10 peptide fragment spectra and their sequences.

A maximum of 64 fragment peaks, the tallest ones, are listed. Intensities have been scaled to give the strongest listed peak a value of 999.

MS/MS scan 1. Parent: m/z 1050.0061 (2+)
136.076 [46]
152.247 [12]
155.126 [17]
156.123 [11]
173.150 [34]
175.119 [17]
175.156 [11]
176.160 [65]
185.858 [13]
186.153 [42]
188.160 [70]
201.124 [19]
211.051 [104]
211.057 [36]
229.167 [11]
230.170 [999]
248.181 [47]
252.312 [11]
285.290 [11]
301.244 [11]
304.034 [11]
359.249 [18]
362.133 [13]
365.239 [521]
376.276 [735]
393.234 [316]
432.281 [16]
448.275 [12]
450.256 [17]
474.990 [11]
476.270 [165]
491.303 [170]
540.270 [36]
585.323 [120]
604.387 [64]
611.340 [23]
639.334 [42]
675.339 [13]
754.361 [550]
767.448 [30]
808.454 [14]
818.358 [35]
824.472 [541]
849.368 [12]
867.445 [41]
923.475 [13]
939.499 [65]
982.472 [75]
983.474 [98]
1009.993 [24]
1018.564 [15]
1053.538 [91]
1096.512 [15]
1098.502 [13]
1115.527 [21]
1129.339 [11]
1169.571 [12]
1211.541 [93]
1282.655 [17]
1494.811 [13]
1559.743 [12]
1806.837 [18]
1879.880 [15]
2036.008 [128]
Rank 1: [TMT6plex]-YM[Oxidation]YDIDNN[Deamidated]GYLDK[TMT6plex] - very high, 99%
Observed mass: 2097.998 Da
Interpreted peaks:
ion	m/z
cleaved tag	230.170
y1	376.276
b4-CH4SO	754.361
y5	824.472
a1	365.239
b1	393.234
y2	491.303
b2-CH4SO	476.270
b8-CH4SO	1211.541
y7	1053.538
b6-CH4SO	982.472
y6	939.499
y3	604.387
imm(Y)	136.076
b3-CH4SO	639.334
b5-CH4SO	867.445
b2	540.270
b4	818.358
y4	767.448
y1-NH3	359.249
b7-CH4SO	1096.512
a3	675.339
y11	1559.743

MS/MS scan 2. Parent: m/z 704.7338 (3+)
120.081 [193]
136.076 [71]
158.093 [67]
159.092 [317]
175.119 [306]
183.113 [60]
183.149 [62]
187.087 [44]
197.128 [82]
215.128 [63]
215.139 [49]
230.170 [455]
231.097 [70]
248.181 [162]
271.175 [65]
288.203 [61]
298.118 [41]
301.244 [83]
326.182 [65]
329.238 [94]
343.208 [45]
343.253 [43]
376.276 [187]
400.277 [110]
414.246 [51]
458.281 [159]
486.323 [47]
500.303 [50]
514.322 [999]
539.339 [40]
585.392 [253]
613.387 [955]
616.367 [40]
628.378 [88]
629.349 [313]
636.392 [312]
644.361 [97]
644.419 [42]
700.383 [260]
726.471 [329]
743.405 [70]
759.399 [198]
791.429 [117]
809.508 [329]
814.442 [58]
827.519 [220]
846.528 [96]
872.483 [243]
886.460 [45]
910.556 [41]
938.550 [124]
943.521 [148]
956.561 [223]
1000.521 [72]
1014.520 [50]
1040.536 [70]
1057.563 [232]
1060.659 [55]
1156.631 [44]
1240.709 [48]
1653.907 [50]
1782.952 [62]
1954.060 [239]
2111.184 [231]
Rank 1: [TMT6plex]-VEWFFNGRPLPYK[TMT6plex] selected as M+1 - very high, 99%
Observed mass: 2111.180 Da (M+1 peak)
Interpreted peaks:
ion	m/z
cleaved tag	230.170
imm(W)	159.092
y3	636.392
prec	2111.184
imm(F)	120.081
y1	376.276
b2	458.281
b4	791.429
b3	644.361
y5	846.528
b1	329.238
a1	301.244
imm(Y)	136.076
y12	1782.952
y11	1653.907
y2	539.339
a3	616.367

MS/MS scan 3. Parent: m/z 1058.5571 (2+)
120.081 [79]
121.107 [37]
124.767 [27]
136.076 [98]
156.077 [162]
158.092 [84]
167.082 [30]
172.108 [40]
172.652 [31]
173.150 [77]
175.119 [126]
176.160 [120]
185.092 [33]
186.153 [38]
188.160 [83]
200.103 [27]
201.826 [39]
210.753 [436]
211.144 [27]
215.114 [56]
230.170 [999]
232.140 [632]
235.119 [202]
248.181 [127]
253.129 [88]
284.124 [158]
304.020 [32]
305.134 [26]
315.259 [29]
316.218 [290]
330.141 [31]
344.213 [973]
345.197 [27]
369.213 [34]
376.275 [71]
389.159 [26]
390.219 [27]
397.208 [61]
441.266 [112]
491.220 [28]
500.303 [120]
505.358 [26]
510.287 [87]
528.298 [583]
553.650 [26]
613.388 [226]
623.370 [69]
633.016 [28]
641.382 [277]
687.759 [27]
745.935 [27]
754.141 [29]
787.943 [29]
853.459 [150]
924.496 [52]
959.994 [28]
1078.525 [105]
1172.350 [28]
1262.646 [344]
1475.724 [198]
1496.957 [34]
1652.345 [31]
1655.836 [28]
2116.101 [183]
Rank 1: [TMT6plex]-NPSLPDALAQAGFISGDGR selected as M+1 - very high, 99%
Observed mass: 2115.100 Da (M+1 peak)
Interpreted peaks:
ion	m/z
cleaved tag	230.170
b1	344.213
y2	232.140
b3	528.298
y13	1262.646
a1	316.218
b4	641.382
a4	613.388
internal PDA	284.124
b6	853.459
y1	175.119
a3	500.303
b2	441.266
y11	1078.525
b3-H2O	510.287
y1-NH3	158.092
imm(F)	120.081
b4-H2O	623.370
internal LPDA	397.208
y2-NH3	215.114
b7	924.496
internal AQ-CO	172.108
internal PS	185.092
y3-NH3	330.141
internal PS-H2O	167.082
y5	491.220
internal AQ	200.103
internal LP	211.144

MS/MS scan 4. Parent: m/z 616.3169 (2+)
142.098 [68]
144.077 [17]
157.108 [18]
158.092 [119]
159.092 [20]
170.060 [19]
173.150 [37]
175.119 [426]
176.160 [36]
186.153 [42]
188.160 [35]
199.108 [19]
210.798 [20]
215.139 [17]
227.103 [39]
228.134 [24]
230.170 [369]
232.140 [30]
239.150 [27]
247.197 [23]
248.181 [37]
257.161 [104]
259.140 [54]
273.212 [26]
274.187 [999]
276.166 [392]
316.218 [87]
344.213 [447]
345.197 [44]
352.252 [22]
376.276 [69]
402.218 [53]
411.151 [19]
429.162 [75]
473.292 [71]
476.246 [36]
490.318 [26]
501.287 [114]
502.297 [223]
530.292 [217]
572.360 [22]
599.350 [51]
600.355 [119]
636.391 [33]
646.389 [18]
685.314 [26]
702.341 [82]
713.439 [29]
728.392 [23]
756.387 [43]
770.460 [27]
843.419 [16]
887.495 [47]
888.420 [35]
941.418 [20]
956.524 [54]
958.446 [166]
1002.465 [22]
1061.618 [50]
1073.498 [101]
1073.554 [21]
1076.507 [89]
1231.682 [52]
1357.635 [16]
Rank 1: [TMT6plex]-NWPESDVR - very high, 99%
Observed mass: 1230.619 Da
Interpreted peaks:
ion	m/z
y2	274.187
b1	344.213
y1	175.119
cleaved tag	230.170
a2	502.297
b2	530.292
b6	958.446
y1-NH3	158.092
y2-NH3	257.161
a1	316.218
y6	702.341
internal PESD	429.162
a3	599.350
b4	756.387
internal PE	227.103
y4	476.246
y7	888.420
y6-NH3	685.314
a4	728.392
imm(W)	159.092
b6-NH3	941.418
internal PE-CO	199.108
y1-H2O	157.108
b5	843.419

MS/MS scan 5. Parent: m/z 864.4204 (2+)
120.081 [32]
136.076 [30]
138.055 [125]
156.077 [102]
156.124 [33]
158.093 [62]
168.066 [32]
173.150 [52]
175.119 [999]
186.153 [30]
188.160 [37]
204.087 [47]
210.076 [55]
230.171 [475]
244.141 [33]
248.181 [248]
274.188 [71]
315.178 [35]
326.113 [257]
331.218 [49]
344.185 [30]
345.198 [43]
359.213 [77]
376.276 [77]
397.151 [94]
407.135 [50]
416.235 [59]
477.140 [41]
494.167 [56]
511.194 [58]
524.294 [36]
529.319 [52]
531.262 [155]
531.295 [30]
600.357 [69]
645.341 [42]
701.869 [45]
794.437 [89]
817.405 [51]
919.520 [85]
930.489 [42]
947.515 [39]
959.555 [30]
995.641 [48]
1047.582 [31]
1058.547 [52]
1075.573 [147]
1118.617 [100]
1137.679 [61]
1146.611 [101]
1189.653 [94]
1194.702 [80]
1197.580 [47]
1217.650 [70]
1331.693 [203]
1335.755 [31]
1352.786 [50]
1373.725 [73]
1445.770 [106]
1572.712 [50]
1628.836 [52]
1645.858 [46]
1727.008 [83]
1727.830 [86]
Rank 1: [TMT6plex]-EGDRFLQAANAC[Trioxidation]R - high, 90%
Observed mass: 1726.826 Da
Interpreted peaks:
ion	m/z
y1	175.119
cleaved tag	230.171
y2	326.113
b10	1331.693
b3	531.262
b7	1075.573
b8	1146.611
a8	1118.617
y3	397.151
a9	1189.653
prec	1727.830
a6	919.520
b1	359.213
b9	1217.650
y1-NH3	158.093
b2	416.235
y4	511.194
y4-NH3	494.167
b7-NH3	1058.547
b5-NH3	817.405
a1	331.218
y10	1197.580
b11++	701.869
b6-NH3	930.489
b6	947.515
imm(F)	120.081
a7	1047.582

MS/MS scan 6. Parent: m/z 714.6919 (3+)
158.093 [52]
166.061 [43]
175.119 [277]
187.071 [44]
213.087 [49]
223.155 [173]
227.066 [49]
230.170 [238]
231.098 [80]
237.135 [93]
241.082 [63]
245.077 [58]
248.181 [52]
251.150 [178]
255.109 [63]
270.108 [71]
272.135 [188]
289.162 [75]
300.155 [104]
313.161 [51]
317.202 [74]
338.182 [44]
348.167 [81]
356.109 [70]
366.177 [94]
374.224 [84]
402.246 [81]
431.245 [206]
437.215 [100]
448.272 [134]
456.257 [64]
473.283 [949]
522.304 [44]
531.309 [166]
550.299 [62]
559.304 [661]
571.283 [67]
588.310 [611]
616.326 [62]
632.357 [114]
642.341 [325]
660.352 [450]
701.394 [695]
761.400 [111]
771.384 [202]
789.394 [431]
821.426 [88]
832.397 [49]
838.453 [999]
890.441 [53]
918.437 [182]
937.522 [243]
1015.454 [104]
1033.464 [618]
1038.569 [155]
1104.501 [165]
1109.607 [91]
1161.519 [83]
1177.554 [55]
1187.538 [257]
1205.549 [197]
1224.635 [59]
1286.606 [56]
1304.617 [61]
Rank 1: [TMT6plex]-SGGQTEEDATVHLDAINR - very high, 99%
Observed mass: 2141.054 Da
Interpreted peaks:
ion	m/z
y7	838.453
y4	473.283
y6	701.394
b4	559.304
b8	1033.464
y5	588.310
b5	660.352
b6	789.394
b5-H2O	642.341
y1	175.119
b10-H2O	1187.538
y8	937.522
cleaved tag	230.170
b3	431.245
b6-H2O	771.384
b10	1205.549
y2-NH3	272.135
b7	918.437
internal HL	251.150
internal HL-CO	223.155
a4	531.309
b9	1104.501
y9	1038.569
a5	632.357
a6	761.400
internal LDA	300.155
b8-H2O	1015.454
internal HLDA	437.215
internal HLD	366.177
internal VH	237.135
y10	1109.607
y7-NH3	821.426
b2	374.224
y3	402.246
internal TE	231.098
y2	289.162
b1	317.202
y5-NH3	571.283
y4-NH3	456.257
b11	1304.617
y11	1224.635
internal ED	245.077
b11-H2O	1286.606
a10	1177.554
a7	890.441
y1-NH3	158.093
internal TE-H2O	213.087
internal ED-H2O	227.066
internal TVH	338.182
internal DA	187.071

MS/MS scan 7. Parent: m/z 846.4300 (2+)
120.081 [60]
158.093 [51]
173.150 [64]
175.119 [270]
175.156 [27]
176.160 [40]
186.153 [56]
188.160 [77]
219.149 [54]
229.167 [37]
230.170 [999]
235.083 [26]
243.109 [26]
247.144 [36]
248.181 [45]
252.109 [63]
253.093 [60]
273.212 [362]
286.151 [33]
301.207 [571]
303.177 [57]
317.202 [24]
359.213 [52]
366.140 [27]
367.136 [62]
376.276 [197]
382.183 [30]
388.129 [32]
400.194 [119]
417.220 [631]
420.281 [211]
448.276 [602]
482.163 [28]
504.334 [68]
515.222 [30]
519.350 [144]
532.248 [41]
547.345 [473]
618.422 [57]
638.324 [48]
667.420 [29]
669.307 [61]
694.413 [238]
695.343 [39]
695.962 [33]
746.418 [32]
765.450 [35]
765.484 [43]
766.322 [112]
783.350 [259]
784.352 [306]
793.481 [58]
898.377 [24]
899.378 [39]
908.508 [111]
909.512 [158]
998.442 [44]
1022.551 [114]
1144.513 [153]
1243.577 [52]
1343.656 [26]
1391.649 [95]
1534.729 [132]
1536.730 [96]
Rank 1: [TMT6plex]-AFVFVDNHDNQR selected as M+1 - very high, 99%
Observed mass: 1690.845 Da (M+1 peak)
Interpreted peaks:
ion	m/z
cleaved tag	230.170
y3	417.220
b2	448.276
b1	301.207
b3	547.345
a1	273.212
y6 13C	784.352
y1	175.119
y6	783.350
b4	694.413
a2	420.281
b6 13C	909.512
y9	1144.513
a3	519.350
y3-NH3	400.194
b7	1022.551
y6-NH3	766.322
b6	908.508
internal NH	252.109
internal DNH	367.136
y5	669.307
internal HD	253.093
imm(F)	120.081
b5	793.481
y2	303.177
internal FV-CO	219.149
y10	1243.577
y1-NH3	158.093
a5	765.484
y4	532.248
y7 13C	899.378
internal FV	247.144
y2-NH3	286.151
y4-NH3	515.222
internal DNHD	482.163
internal NQ	243.109
y7	898.377

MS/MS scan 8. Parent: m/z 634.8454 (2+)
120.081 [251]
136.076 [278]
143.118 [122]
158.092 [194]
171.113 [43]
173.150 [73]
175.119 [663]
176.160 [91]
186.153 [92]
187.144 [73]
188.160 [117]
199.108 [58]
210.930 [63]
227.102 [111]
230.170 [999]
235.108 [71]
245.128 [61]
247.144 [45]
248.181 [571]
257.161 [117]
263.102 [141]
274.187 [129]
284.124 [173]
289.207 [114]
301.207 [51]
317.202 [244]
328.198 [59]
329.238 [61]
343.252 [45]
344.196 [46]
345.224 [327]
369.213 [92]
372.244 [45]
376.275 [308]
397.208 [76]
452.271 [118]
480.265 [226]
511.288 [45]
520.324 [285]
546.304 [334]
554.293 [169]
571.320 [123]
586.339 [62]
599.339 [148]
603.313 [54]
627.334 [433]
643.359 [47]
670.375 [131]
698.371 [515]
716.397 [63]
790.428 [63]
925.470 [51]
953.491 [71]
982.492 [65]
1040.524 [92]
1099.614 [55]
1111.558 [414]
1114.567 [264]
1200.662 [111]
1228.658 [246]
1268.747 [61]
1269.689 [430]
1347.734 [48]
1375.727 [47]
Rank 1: [TMT6plex]-SYFAPEGIR - very high, 99%
Observed mass: 1267.676 Da
Interpreted peaks:
ion	m/z
cleaved tag	230.170
y1	175.119
b4	698.371
b3	627.334
y3	345.224
imm(Y)	136.076
imm(F)	120.081
b1	317.202
b2	480.265
y1-NH3	158.092
internal PEG	284.124
y5-NH3	554.293
a3	599.339
a4	670.375
y5	571.320
a2	452.271
a1	289.207
internal PEGI	397.208
y3-NH3	328.198

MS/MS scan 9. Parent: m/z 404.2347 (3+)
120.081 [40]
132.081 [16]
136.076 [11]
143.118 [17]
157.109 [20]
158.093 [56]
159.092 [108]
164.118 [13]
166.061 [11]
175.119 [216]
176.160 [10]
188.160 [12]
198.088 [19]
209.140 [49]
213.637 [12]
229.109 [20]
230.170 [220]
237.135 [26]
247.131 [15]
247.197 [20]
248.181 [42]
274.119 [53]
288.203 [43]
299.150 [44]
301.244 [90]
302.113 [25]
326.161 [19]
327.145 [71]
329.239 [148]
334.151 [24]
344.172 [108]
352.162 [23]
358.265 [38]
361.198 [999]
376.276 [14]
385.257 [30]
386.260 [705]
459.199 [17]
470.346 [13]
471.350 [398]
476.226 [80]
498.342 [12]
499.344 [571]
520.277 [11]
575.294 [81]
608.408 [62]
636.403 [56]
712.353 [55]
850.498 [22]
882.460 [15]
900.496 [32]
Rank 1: [TMT6plex]-VGLHVDWR - very high, 99%
Observed mass: 1209.682 Da
Interpreted peaks:
ion	m/z
y2	361.198
b2	386.260
b3	499.344
a3	471.350
cleaved tag	230.170
y1	175.119
b1	329.239
imm(W)	159.092
y2-NH3	344.172
a1	301.244
y4	575.294
y3	476.226
a4	608.408
b4	636.403
y1-NH3	158.093
y5	712.353
internal DW-CO	274.119
internal HV-CO	209.140
a2	358.265
internal HV	237.135
internal DW	302.113
internal HVD	352.162
b6	850.498
y1-H2O	157.109
y3-NH3	459.199
y7	882.460

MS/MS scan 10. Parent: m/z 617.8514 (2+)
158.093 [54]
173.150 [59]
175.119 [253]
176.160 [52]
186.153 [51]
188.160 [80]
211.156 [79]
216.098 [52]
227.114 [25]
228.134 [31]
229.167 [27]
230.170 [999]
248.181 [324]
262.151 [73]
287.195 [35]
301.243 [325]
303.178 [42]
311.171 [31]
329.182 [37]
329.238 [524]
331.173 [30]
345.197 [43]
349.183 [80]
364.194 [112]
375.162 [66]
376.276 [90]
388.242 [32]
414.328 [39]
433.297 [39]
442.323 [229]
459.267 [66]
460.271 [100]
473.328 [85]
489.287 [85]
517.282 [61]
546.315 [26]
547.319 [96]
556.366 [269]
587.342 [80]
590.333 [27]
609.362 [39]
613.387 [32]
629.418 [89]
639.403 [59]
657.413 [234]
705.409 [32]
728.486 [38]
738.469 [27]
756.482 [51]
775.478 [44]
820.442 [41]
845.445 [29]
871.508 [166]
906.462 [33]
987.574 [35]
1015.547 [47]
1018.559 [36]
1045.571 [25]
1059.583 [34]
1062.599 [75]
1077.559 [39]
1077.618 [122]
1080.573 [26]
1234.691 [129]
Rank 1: [TMT6plex]-VINTVESSR selected as M+1 - high, 90%
Observed mass: 1233.688 Da (M+1 peak)
Interpreted peaks:
ion	m/z
cleaved tag	230.170
b1	329.238
a1	301.243
b3	556.366
y1	175.119
b4	657.413
b2	442.323
a4	629.418
y3	349.183
y2	262.151
b4-H2O	639.403
y1-NH3	158.093
b5	756.482
a2	414.328
a5	728.486
internal INT	329.182
b8	1059.583
internal INT-H2O	311.171
y3-H2O	331.173
b5-H2O	738.469

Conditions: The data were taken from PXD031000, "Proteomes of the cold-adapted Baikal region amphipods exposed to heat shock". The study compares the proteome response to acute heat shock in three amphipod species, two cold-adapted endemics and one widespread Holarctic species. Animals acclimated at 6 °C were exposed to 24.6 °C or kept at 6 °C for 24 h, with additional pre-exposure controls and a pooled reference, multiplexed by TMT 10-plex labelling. Protein digestion was performed with trypsin. The mass spectrometer used for acquisition was Q Exactive. The peak lists were processed by MaxQuant, which moves fragments of known charge to their 1+ m/z.